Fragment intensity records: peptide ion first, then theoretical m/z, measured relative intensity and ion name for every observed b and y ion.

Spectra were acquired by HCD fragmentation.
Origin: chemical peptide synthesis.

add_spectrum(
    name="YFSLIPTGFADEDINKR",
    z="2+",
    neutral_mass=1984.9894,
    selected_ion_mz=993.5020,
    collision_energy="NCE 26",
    data=[(175.119,2,"y1"),(311.139,8,"b2"),(398.171,14,"b3"),(417.257,2,"y3"),(511.255,21,"b4"),(530.341,4,"y4"),(624.339,11,"b5"),(645.368,2,"y5"),(681.836,34,"y12++"),(738.378,7,"y13++"),(774.410,5,"y6"),(794.920,1,"y14++"),(838.436,4,"y15++"),(889.437,2,"y7"),(960.474,4,"y8"),(1107.543,2,"y9"),(1164.564,4,"y10"),(1265.612,3,"y11"),(1362.665,100,"y12"),(1475.749,4,"y13")]
)

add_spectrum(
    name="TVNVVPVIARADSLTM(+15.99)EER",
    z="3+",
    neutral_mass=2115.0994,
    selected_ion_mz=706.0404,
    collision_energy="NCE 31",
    data=[(175.119,7,"y1"),(201.123,25,"b2"),(304.162,6,"y2"),(315.166,32,"b3"),(414.235,20,"b4"),(513.303,4,"b5"),(647.806,1,"y11++"),(704.348,3,"y12++"),(753.883,2,"y13++"),(802.409,100,"y14++"),(851.943,36,"y15++"),(881.403,5,"y7"),(901.477,12,"y16++"),(958.499,59,"y17++")]
)

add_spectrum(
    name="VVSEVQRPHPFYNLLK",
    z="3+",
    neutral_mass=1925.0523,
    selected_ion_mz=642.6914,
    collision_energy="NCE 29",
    data=[(147.113,7,"y1"),(199.144,14,"b2"),(260.197,3,"y2"),(286.176,1,"b3"),(415.219,1,"b4"),(447.758,6,"y7++"),(487.324,1,"y4"),(516.783,2,"b9++"),(642.346,45,"b6"),(650.387,2,"y5"),(706.893,4,"y11++"),(720.375,2,"b12++"),(756.428,7,"y12++"),(777.397,13,"b13++"),(797.456,1,"y6"),(798.447,2,"b7"),(820.949,6,"y13++"),(833.939,9,"b14++"),(864.465,100,"y14++"),(890.481,3,"b15++"),(894.508,7,"y7"),(895.500,2,"b8"),(913.999,16,"y15++"),(1032.558,5,"b9"),(1128.620,1,"y9")]
)

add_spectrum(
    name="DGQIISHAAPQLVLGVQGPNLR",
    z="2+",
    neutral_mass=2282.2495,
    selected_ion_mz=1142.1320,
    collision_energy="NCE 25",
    data=[(822.410,60,"b8"),(893.448,80,"b9"),(1084.619,40,"y21++"),(1390.817,100,"y13"),(1461.854,40,"y14"),(1532.891,20,"y15")]
)

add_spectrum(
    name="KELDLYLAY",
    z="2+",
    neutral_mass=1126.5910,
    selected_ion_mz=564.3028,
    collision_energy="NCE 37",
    data=[(182.081,100,"y1"),(253.118,29,"y2"),(258.145,6,"b2"),(371.229,11,"b3"),(486.256,16,"b4"),(599.340,30,"b5"),(762.403,49,"b6"),(875.487,13,"b7"),(946.524,2,"b8")]
)

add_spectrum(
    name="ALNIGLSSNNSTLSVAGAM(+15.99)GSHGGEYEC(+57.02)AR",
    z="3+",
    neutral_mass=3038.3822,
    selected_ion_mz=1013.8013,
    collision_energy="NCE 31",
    data=[(175.119,10,"y1"),(185.128,37,"b2"),(246.156,5,"y2"),(299.171,100,"b3"),(406.187,15,"y3"),(412.255,10,"b4"),(469.277,12,"b5"),(535.229,11,"y4"),(539.722,7,"y9++"),(685.267,9,"y12++"),(698.293,18,"y5"),(749.296,16,"y14++"),(784.814,28,"y15++"),(834.349,13,"y16++"),(877.865,22,"y17++"),(884.357,12,"y7"),(934.407,17,"y18++"),(941.378,40,"y8"),(984.931,16,"y19++"),(1028.447,17,"y20++"),(1078.437,20,"y9"),(1085.468,8,"y21++"),(1142.490,10,"y22++"),(1165.469,6,"y10"),(1186.005,22,"y23++"),(1222.491,26,"y11"),(1229.521,29,"y24++"),(1286.064,9,"y25++"),(1314.574,39,"y26++"),(1369.526,12,"y12"),(1497.585,22,"y14"),(1568.622,28,"y15"),(1667.690,7,"y16"),(1754.722,10,"y17")]
)

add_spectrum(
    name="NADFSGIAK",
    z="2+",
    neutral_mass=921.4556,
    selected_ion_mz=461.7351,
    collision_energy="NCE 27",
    data=[(147.113,8,"y1"),(186.087,42,"b2"),(218.150,19,"y2"),(301.114,8,"b3"),(311.682,3,"y6++"),(331.234,2,"y3"),(388.255,17,"y4"),(404.714,1,"y8++"),(475.287,25,"y5"),(622.356,43,"y6"),(737.383,100,"y7"),(808.420,19,"y8")]
)